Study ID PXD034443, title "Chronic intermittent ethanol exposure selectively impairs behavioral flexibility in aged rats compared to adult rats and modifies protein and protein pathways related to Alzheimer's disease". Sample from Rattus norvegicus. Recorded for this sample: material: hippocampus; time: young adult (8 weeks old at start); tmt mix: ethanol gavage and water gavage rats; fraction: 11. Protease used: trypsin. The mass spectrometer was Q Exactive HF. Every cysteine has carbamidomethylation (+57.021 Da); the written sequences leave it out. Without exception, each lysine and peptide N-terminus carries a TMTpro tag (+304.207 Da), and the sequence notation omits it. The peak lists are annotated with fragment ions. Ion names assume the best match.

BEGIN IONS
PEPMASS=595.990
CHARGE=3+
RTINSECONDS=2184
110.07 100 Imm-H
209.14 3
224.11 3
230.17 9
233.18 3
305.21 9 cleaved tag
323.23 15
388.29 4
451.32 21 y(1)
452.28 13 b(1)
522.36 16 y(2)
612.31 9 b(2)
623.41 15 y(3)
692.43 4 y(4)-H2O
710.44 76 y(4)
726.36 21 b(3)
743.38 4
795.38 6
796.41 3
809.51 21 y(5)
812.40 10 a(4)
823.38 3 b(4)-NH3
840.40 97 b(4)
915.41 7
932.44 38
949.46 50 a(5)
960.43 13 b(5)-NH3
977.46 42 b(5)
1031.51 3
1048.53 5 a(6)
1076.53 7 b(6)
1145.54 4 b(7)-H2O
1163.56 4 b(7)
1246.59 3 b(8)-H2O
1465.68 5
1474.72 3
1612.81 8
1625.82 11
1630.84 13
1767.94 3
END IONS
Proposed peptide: FCNNHVSTAK
Probability: 99%
PTMs: only the fixed ones